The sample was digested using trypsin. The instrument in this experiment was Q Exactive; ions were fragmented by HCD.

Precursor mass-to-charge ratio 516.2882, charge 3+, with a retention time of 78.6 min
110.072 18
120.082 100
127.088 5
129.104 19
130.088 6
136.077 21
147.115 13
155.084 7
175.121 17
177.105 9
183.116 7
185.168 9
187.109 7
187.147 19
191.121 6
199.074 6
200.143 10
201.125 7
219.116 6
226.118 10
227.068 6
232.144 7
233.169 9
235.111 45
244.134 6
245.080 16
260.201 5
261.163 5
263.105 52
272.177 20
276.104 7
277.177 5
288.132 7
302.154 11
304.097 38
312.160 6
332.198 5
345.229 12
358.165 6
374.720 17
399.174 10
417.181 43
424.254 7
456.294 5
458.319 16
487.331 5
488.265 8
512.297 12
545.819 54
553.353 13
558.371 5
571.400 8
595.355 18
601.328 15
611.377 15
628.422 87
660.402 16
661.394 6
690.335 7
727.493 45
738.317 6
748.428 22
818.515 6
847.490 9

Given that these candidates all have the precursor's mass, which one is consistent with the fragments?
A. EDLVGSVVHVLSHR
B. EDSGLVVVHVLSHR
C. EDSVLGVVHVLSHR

A: EDLVGSVVHVLSHR.

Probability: 99%
Fragment annotation: 110.072 [immonium H] | 175.121 [y1] | 227.068 [b2-H2O] | 245.080 [b2] | 358.165 [b3] | 374.720 [y6 2+] | 424.254 [y7 2+] | 512.297 [y4] | 545.819 [y10 2+] | 595.355 [y11 2+] | 611.377 [y5] | 748.428 [y6] | 847.490 [y7]